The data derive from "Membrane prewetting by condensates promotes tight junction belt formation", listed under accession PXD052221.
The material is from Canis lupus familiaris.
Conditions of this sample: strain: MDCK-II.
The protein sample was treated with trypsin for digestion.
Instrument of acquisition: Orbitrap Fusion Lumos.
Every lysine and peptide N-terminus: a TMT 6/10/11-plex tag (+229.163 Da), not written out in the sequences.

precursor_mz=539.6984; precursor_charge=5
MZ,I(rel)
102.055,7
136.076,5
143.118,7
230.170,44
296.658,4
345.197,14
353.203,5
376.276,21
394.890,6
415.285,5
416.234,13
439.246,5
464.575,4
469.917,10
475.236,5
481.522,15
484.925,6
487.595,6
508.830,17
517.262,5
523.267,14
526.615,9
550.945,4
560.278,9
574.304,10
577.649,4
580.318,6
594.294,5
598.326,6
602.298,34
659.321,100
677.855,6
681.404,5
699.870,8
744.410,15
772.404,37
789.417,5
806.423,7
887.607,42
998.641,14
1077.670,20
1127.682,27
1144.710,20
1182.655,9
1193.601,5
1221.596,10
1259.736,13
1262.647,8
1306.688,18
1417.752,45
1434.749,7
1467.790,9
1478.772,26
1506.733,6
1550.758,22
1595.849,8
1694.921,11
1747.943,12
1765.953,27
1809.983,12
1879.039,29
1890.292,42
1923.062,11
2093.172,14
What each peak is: imm E 102.055, cleaved tag 230.170, b1 345.197, y1 376.276, int(GK) 415.285, b2 416.234, y5(2+) 508.830, a4 574.304, y11(3+) 580.318, b4 602.298, b5 659.321, y8(2+) 699.870, a6 744.410, b6 772.404, y4 887.607, y5-H2O 998.641, y6-NH3 1127.682, y6 1144.710, b13 1550.758, y12 1809.983, y13 1923.062, y15 2093.172
Suggested sequence: DAGEGLLAVQITDQEGKPK and a calcium ion in place of two protons (+37.947 Da), position not fixed by the fragments
Probability correct: 0.90
Protein match: Filamin B (FLNB, A0A8C0PEU4) | Position in protein: 1577-1595 | Taxon: Canis lupus